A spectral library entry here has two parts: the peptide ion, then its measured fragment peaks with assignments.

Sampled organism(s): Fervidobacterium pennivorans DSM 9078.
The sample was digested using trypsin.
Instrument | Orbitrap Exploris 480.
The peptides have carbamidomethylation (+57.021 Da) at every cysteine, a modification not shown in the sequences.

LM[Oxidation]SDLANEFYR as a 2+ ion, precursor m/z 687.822
mz:120.081 int:8 <F immonium>
mz:129.102 int:39
mz:136.076 int:24 <Y immonium>
mz:141.102 int:14
mz:143.118 int:17
mz:147.113 int:7
mz:159.092 int:27
mz:159.112 int:7
mz:169.097 int:11
mz:169.134 int:8
mz:171.113 int:8
mz:175.119 int:28 <y1>
mz:180.102 int:59
mz:183.149 int:23
mz:197.129 int:8 <b2-CH4SO>
mz:201.124 int:6
mz:211.145 int:13
mz:226.553 int:53
mz:242.186 int:7
mz:256.130 int:6
mz:261.127 int:13 <b2>
mz:301.130 int:8
mz:302.114 int:6
mz:374.120 int:9
mz:407.235 int:7
mz:413.215 int:15
mz:431.158 int:7
mz:487.191 int:13
mz:500.356 int:7
mz:501.357 int:20
mz:513.314 int:100
mz:531.271 int:8
mz:560.203 int:6
mz:600.281 int:9
mz:603.328 int:6
mz:628.350 int:29
mz:630.866 int:11
mz:685.866 int:16
mz:696.349 int:8
mz:710.367 int:7
mz:728.350 int:20 <y5>
mz:756.441 int:24
mz:778.907 int:29
mz:783.386 int:8
mz:799.370 int:21 <y6>
mz:828.444 int:8
mz:841.457 int:22
mz:857.454 int:8
mz:870.420 int:9
mz:871.957 int:13
mz:884.532 int:22
mz:907.481 int:14
mz:912.464 int:21 <y7>
mz:956.002 int:10
mz:997.606 int:13
mz:1027.479 int:14 <y8>
mz:1044.512 int:7
mz:1114.516 int:55 <y9>
mz:1126.662 int:9
mz:1162.478 int:12
mz:1163.453 int:12
mz:1203.547 int:7
mz:1230.609 int:7
mz:1370.744 int:9
Match confidence: 0.99

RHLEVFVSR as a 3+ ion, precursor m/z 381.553
mz:120.081 int:100 <F immonium>
mz:120.091 int:8
mz:129.102 int:56
mz:130.086 int:28
mz:136.075 int:36
mz:143.118 int:89
mz:147.113 int:41
mz:160.043 int:6
mz:162.113 int:9
mz:166.086 int:45
mz:171.113 int:16
mz:173.129 int:9
mz:175.119 int:26 <y1>
mz:178.053 int:7
mz:183.113 int:5
mz:187.107 int:7
mz:195.089 int:7
mz:204.130 int:7 <b3++>
mz:207.113 int:14
mz:218.149 int:11
mz:226.552 int:62
mz:233.091 int:6
mz:233.165 int:10
mz:235.107 int:7
mz:245.129 int:11 <y2-NH3>
mz:246.127 int:9
mz:246.181 int:6
mz:249.092 int:5
mz:250.118 int:34
mz:253.118 int:16
mz:254.162 int:23
mz:254.652 int:9 <y4++>
mz:262.148 int:14 <y2>
mz:268.165 int:8
mz:268.650 int:18 <b4++>
mz:272.171 int:7
mz:294.167 int:21 <b2>
mz:310.115 int:15
mz:327.669 int:6
mz:361.217 int:16 <y3>
mz:368.239 int:7
mz:375.222 int:6
mz:388.197 int:7
mz:388.257 int:8
mz:407.250 int:11 <b3>
mz:413.226 int:10
mz:420.237 int:11
mz:483.252 int:13
mz:485.311 int:32
mz:503.321 int:10
mz:508.287 int:35 <y4>
mz:511.240 int:26
mz:526.307 int:6
mz:529.298 int:15
mz:536.293 int:22 <b4>
mz:540.789 int:14
mz:551.258 int:7
mz:570.281 int:17
mz:575.284 int:6
mz:593.294 int:30
mz:598.277 int:17
mz:607.357 int:12 <y5>
mz:635.362 int:9 <b5>
mz:661.395 int:6
Match confidence: 0.99

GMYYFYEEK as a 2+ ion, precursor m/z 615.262
mz:120.081 int:10 <F immonium>
mz:129.102 int:86 <y1-H2O>
mz:130.086 int:6 <y1-NH3>
mz:136.075 int:100 <Y immonium>
mz:147.113 int:13 <y1>
mz:157.133 int:16
mz:161.074 int:22 <a2>
mz:171.113 int:4
mz:173.128 int:3
mz:175.119 int:7
mz:185.128 int:12
mz:185.164 int:5
mz:189.069 int:9 <b2>
mz:197.164 int:3
mz:200.139 int:11
mz:211.144 int:3
mz:218.150 int:7
mz:226.561 int:5
mz:228.134 int:13
mz:240.134 int:4
mz:242.186 int:9
mz:245.077 int:5
mz:245.131 int:5
mz:255.145 int:19
mz:258.144 int:11 <y2-H2O>
mz:270.181 int:7
mz:272.171 int:8
mz:276.155 int:14 <y2>
mz:283.144 int:8
mz:285.156 int:24
mz:293.114 int:6
mz:299.137 int:13
mz:300.154 int:9
mz:311.138 int:10
mz:327.133 int:7
mz:341.218 int:4
mz:352.130 int:4 <b3>
mz:355.270 int:4
mz:370.250 int:6
mz:387.187 int:9 <y3-H2O>
mz:389.239 int:9
mz:398.239 int:10
mz:405.198 int:6 <y3>
mz:422.156 int:4 <internal YEE>
mz:440.179 int:4 <internal FYE>
mz:445.277 int:6
mz:474.201 int:6 <internal YYF>
mz:477.248 int:6
mz:557.831 int:8
mz:568.260 int:13 <y4>
mz:588.347 int:9
mz:590.332 int:4
mz:599.341 int:4
mz:703.376 int:8
mz:715.329 int:22 <y5>
mz:800.469 int:19
mz:816.459 int:4
mz:873.478 int:29
mz:878.391 int:20 <y6>
mz:986.562 int:42
mz:1018.554 int:4
mz:1041.455 int:11 <y7>
mz:1044.541 int:9
mz:1115.577 int:6
Match confidence: 0.99